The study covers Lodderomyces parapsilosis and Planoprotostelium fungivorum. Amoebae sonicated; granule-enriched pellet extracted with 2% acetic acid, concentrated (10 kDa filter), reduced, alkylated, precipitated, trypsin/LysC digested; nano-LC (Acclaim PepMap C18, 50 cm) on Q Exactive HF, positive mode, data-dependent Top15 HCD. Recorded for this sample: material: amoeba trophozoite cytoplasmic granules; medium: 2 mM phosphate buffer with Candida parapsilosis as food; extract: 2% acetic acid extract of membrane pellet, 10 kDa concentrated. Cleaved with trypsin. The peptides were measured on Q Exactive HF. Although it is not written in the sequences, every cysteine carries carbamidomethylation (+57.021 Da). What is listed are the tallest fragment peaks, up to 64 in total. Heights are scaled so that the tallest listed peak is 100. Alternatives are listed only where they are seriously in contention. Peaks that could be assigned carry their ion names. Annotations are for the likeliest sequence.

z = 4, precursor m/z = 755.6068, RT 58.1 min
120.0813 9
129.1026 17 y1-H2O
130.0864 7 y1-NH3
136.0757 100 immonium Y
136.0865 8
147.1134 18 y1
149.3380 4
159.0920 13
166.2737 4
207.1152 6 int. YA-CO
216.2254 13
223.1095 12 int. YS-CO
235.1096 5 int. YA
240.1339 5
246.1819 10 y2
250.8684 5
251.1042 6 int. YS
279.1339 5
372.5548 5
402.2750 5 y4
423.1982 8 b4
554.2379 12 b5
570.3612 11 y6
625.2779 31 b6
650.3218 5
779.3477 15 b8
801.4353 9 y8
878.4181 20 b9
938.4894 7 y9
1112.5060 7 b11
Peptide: AVHDMAPGVYAYSYDDGVGLHACPAGVVK 90%
Formula: C134H199N35O41S2
Calculated mass: 3018.4004 Da
Error: -0.8 ppm
Cleavages seen: 12 of 28
Taxon: Planoprotostelium fungivorum